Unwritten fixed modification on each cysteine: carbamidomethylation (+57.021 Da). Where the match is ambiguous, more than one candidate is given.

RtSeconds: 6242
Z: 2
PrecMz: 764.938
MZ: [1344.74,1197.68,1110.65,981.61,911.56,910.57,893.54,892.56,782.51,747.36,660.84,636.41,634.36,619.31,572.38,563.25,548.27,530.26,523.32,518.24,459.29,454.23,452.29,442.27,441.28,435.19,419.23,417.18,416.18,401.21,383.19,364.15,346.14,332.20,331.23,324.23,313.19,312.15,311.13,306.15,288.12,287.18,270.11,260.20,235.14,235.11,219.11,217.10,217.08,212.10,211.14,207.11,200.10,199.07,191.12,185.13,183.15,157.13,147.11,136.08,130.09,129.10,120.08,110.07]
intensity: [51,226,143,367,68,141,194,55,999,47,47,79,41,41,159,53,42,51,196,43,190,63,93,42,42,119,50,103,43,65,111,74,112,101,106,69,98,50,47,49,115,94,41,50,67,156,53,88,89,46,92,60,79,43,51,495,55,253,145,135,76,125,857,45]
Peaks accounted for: 120.08 [Imm-F], 129.10 [y1-H2O], 130.09 [y1-NH3], 147.11 [y1], 157.13 [a2], 183.15 [int(PI-CO)], 185.13 [b2], 191.12 [int(AF-CO)], 200.10 [int(AQ)], 207.11 [int(FS-CO)], 211.14 [int(PI)], 219.11 [int(AF)], 235.11 [int(FS)], 260.20 [y2], 270.11 [int(SEA-H2O)], 288.12 [int(SEA)], 306.15 [int(AFS)], 313.19 [int(IQA)], 324.23 [int(PII)], 331.23 [y3], 332.20 [b3], 346.14 [int(FSE-H2O)], 364.15 [int(FSE)], 416.18 [int(SEAQ)], 419.23 [b4], 435.19 [int(AFSE)], 441.28 [y4-H2O], 442.27 [y4-NH3], 452.29 [int(QPII)], 459.29 [y4], 523.32 [int(PIIQA)], 530.26 [b5-H2O], 548.27 [b5], 572.38 [y5], 619.31 [b6], 747.36 [b7], 782.51 [y7], 893.54 [y8-NH3], 910.57 [y8], 981.61 [y9], 1110.65 [y10], 1197.68 [y11], 1344.74 [y12]
Best candidate: LAFSEAQPIIQAIK
Probability: 99%
Cleavages seen: 11 of 13; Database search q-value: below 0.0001; From protein: polyribonucleotide nucleotidyltransferase (NEMVEDRAFT_v1g30443, A7RP27); Taxon: Nematostella vectensis; Precursor neutral mass: 1527.861 Da

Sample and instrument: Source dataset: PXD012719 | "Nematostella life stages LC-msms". In terms of species, the sample is from Nematostella vectensis. Enzyme used for proteolysis: trypsin. Instrument: Q Exactive; fragmentation: HCD.